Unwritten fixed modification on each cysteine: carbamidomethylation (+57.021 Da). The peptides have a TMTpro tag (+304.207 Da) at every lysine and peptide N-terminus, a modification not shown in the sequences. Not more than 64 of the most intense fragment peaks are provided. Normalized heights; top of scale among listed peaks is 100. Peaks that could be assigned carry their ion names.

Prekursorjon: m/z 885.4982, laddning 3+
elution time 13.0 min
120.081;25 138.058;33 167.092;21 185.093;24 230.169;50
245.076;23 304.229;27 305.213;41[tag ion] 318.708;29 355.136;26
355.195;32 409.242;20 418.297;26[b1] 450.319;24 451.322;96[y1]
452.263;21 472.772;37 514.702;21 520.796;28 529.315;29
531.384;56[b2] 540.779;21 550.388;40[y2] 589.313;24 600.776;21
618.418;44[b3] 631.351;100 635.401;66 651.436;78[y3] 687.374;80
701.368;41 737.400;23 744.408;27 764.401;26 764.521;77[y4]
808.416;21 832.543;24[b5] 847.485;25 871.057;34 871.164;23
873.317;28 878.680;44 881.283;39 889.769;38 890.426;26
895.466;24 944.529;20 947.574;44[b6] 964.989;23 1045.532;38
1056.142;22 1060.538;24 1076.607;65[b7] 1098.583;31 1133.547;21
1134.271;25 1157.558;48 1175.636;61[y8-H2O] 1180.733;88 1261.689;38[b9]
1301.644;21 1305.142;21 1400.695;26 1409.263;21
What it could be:
1. LISLTDENALSGNEELTVK (prob. 99%)
PTMs: only the fixed ones; Calculated mass: 2653.4671 Da; Mass error: +2.1 ppm; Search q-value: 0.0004; Protein: Endoplasmin (HSP90B1, P14625); Protein's organism: Homo sapiens; Neutral mass: 2653.473 Da; Stretches of unproven order: L4-T5, N8-A9, L10-E15

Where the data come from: Material from Homo sapiens was analysed. The sample: run type: fraction series; material: spinal cord tissue; extract: high-pH reversed-phase peptide fraction; fraction: 86. Proteins were proteolysed with trypsin. Fragmentation by HCD; spectra measured on Orbitrap Astral.